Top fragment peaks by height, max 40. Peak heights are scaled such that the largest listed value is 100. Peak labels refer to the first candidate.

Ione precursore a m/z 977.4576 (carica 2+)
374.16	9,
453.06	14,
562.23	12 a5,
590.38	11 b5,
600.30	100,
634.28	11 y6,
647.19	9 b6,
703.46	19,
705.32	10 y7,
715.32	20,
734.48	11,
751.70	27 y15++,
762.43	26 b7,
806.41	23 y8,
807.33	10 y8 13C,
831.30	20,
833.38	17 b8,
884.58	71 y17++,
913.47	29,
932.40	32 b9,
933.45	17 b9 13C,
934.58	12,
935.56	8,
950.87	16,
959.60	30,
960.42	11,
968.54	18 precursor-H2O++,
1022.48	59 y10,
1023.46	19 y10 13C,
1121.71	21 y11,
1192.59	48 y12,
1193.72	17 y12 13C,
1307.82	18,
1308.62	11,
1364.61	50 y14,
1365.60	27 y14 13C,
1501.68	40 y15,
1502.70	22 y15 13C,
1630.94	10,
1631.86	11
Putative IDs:
#1 SVHEHGDAVSETAASEATR	firm
Explained intensity: 63%; Backbone bonds with an ion: 10 of 18; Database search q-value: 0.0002; Taxon: Acidithiobacillus caldus

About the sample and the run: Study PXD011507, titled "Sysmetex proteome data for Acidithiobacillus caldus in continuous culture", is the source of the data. Source organism: Acidithiobacillus caldus. Acetone-precipitated proteins dissolved in urea/thiourea, reduced with DTT, alkylated with iodoacetamide, digested with LysC then trypsin, desalted on STAGE tips; nano-LC with a 180 min gradient, Orbitrap MS/MS, positive mode, data-dependent acquisition. Sample details: strain: DSM 8584; genome: GCF_000175575.2; setting: axenic continuous culture, 38 °C; medium: Mackintosh basal salt medium with 5 mM potassium tetrathionate, pH 2.0. Enzymatic digestion was performed using trypsin. The instrument was LTQ Orbitrap Elite, and the fragmentation method was CID. Expect fragment mass errors of up to 0.5 m/z.